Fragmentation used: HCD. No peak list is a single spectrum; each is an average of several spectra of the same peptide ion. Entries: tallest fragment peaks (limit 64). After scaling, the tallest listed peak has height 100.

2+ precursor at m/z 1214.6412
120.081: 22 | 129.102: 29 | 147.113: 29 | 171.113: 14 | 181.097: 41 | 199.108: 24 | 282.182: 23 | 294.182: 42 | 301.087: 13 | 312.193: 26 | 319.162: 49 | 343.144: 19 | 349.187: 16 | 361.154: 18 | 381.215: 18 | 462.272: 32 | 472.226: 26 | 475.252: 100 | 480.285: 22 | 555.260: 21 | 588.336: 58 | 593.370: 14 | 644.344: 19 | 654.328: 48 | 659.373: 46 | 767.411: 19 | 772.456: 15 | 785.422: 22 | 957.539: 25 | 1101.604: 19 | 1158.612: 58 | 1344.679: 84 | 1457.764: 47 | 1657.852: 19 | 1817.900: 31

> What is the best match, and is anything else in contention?
LSVPTIC[+57.0215]TVIGEGGSGGALAIGVGDK (confident, 99%)

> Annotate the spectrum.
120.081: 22 unassigned | 129.102: 29 y1-H2O | 147.113: 29 y1 | 171.113: 14 int. IG | 181.097: 41 int. PT-H2O | 199.108: 24 int. PT | 282.182: 23 b3-H2O | 294.182: 42 int. PTI-H2O | 301.087: 13 unassigned | 312.193: 26 int. PTI | 319.162: 49 y3 | 343.144: 19 int. C[+57.0215]TV-H2O | 349.187: 16 unassigned | 361.154: 18 int. C[+57.0215]TV | 381.215: 18 unassigned | 462.272: 32 unassigned | 472.226: 26 int. PTIC[+57.0215] | 475.252: 100 y5 | 480.285: 22 b5-H2O | 555.260: 21 unassigned | 588.336: 58 y6 | 593.370: 14 b6-H2O | 644.344: 19 unassigned | 654.328: 48 unassigned | 659.373: 46 y7 | 767.411: 19 unassigned | 772.456: 15 y8 | 785.422: 22 unassigned | 957.539: 25 y11 | 1101.604: 19 unassigned | 1158.612: 58 y14 | 1344.679: 84 y16 | 1457.764: 47 y17 | 1657.852: 19 unassigned | 1817.900: 31 y20

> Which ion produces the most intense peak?
What appears at m/z 475.252 is y5, namely the last 5 residues (GVGDK), charge 1+.

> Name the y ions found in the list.
y1, y3, y5, y6, y7, y8, y11, y14, y16, y17 and y20.

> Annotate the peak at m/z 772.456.
Peak m/z 772.456 -> y8: the last 8 residues (LAIGVGDK), charge 1+.